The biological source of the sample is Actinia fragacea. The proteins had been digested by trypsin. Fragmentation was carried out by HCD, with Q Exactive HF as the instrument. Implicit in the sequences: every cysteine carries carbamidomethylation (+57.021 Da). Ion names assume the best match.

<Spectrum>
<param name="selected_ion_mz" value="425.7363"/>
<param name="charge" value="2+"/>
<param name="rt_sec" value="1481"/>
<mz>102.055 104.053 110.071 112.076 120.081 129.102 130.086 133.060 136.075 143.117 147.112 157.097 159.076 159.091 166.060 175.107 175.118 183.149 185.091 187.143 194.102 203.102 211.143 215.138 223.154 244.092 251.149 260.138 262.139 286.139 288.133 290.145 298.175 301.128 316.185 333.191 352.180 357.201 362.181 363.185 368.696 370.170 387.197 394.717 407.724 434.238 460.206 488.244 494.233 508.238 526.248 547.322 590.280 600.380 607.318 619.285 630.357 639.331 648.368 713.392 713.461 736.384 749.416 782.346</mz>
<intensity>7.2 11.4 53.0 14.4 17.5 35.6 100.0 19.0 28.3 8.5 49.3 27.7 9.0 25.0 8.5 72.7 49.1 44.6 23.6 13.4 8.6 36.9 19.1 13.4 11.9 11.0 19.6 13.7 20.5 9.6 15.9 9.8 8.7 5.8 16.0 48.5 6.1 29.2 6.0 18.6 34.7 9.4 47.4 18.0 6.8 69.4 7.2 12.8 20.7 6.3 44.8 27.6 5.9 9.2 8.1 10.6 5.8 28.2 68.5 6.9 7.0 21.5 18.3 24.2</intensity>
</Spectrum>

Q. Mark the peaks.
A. 147.112 = y1; 333.191 = y2; 434.238 = y3; 547.322 = y4; 648.368 = y5; 749.416 = y6; 203.102 = b2; 129.102 = y1-H2O; 130.086 = y1-NH3; 630.357 = y5-H2O; 185.091 = b2-H2O; 286.139 = b3-H2O; 175.107 = a2; 298.175 = int TTI-H2O; 316.185 = int TTI; 159.091 = immonium W

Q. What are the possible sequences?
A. TTTITWK 0.99

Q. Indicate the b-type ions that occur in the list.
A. b2.

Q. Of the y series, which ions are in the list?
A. y1, y2, y3, y4, y5 and y6.

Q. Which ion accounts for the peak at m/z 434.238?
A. The ion y3 accounts for m/z 434.238: the last 3 residues (TWK), charge 1+.

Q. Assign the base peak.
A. The ion at m/z 130.086 is y1-NH3, corresponding to the last residue (K), charge 1+ after loss of ammonia.